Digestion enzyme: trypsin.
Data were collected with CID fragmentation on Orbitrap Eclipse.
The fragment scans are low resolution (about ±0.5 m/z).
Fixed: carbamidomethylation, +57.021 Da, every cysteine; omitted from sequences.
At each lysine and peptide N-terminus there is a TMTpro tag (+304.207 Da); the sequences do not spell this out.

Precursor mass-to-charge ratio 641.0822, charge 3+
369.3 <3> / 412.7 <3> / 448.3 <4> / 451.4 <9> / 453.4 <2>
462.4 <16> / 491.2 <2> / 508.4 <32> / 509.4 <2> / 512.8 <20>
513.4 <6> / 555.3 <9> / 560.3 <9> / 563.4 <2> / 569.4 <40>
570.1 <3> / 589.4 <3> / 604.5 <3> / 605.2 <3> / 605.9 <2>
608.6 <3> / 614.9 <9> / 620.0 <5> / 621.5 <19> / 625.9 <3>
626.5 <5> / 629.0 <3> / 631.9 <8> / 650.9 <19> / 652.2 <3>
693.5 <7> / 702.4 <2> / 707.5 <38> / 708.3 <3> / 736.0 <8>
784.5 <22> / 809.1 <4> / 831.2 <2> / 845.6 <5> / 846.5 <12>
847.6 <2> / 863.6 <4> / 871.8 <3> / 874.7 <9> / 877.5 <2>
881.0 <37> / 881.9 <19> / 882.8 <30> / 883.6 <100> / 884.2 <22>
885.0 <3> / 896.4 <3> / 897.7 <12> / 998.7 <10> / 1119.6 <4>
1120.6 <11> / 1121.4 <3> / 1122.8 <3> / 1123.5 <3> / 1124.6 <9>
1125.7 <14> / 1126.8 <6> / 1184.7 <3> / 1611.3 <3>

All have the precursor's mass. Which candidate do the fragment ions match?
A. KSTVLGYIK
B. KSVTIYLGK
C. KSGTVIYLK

Answer: B (KSVTIYLGK).

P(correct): 0.99
Annotation: b1(2+) 369.3, y1 451.4, b3(2+) 462.4, y2 508.4, y2 iso1 509.4, b4(2+) 512.8, b5-H2O(2+) 560.3, b5(2+) 569.4, y3-NH3 604.5, y3 621.5, b6(2+) 650.9, b7(2+) 707.5, b8(2+) 736.0, y4 784.5, y5 897.7, y6 998.7, y8 1184.7